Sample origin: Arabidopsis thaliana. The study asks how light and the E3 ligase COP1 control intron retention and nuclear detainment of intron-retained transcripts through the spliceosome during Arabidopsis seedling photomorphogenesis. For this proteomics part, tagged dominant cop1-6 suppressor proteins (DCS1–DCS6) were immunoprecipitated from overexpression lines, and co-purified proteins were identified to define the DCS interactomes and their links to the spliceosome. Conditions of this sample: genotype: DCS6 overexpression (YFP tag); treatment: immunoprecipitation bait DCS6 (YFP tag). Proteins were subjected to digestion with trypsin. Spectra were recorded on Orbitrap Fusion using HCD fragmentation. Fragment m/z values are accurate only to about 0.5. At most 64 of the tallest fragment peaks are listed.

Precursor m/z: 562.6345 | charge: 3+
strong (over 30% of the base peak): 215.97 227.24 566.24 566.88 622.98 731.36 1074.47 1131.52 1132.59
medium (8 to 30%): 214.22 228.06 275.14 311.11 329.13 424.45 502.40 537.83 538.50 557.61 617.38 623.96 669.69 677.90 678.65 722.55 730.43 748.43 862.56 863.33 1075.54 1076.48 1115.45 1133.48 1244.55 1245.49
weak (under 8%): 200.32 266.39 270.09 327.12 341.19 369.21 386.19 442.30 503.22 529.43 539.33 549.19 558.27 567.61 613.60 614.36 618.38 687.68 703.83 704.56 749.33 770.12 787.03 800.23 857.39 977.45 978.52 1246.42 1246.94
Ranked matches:
1. IISQLGPDNMDNLKK, very high
PTMs: none
Elemental formula: C72H124N20O24S
Monoisotopic mass: 1684.8818 Da
Neutral mass: 1684.882 Da
Order not fixed by the main ion series: S3-Q4, N12-L13
Annotation: 275.14 y2 | 502.40 y4 | 617.38 y5 | 748.43 y6 | 862.56 y7 | 977.45 y8 | 1074.47 y9 | 537.83 y9^2 | 1131.52 y10 | 566.24 y10^2 | 1244.55 y11 | 622.98 y11^2 | 787.03 y14^2 | 227.24 b2 | 442.30 b4 | 731.36 y6-NH3 | 677.90 y12-H2O^2 | 730.43 y13^2 or y6-H2O | 503.22 y4 13C | 618.38 y5 13C | 978.52 y8 13C | 1075.54 y9 13C | 1132.59 y10 13C | 1245.49 y11 13C